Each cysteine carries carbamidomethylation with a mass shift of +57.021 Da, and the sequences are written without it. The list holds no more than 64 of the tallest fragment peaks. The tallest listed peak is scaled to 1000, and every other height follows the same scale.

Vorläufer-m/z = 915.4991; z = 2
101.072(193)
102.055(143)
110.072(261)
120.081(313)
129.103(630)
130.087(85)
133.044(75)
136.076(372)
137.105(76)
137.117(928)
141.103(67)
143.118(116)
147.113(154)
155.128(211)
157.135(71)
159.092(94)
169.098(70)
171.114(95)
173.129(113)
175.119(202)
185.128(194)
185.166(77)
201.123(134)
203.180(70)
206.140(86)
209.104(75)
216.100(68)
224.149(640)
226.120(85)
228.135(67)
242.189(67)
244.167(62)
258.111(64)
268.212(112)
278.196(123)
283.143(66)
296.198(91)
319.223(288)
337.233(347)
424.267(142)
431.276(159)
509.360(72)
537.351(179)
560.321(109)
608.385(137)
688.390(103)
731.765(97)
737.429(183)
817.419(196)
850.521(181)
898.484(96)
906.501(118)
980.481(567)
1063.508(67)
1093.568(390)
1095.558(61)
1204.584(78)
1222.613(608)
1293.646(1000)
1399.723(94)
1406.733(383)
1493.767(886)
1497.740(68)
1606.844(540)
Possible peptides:
1. SK[+8.0142]LSLAEIYEQEYLK[+8.0142]: 0.99
Mods: a heavy SILAC label on K2 and a heavy SILAC label on K15
Elemental formula: C71[13C]12H132N14[15N]4O27
Precursor mass error: +2.4 ppm
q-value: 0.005
From protein: U3 small nucleolar ribonucleoprotein protein MPP10 (MPHOSPH10, A0A8V0ZUM7)
Protein's organism: Gallus gallus
Neutral mass: 1828.984 Da
Stretches of unproven order: S1-K2, E10-Q11
Assigned peaks: 101.072 = imm Q | 102.055 = imm E | 136.076 = imm Y | 137.117 = y1-H2O | 155.128 = y1 | 157.135 = int LA-CO | 173.129 = int LS-CO | 185.128 = int LA | 201.123 = int LS | 206.140 = b2-H2O | 224.149 = b2 | 258.111 = int EQ | 268.212 = y2 | 319.223 = b3-H2O | 337.233 = b3 | 424.267 = b4 | 431.276 = y3 | 537.351 = b5 | 560.321 = y4 | 608.385 = b6 | 737.429 = b7 | 817.419 = y6 | 850.521 = b8 | 906.501 = prec-H2O²⁺ | 980.481 = y7 | 1093.568 = y8 | 1222.613 = y9 | 1293.646 = y10 | 1399.723 = b12 | 1406.733 = y11 | 1493.767 = y12 | 1606.844 = y13

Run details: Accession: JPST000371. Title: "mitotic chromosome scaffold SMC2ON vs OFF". Sample source (organism): Gallus gallus. The sample: material: mitotic chromosome scaffold; silac mix: SMC2 on versus SMC2 off. The protein sample was treated with trypsin for digestion. Mass spectrometer used: LTQ Orbitrap Velos.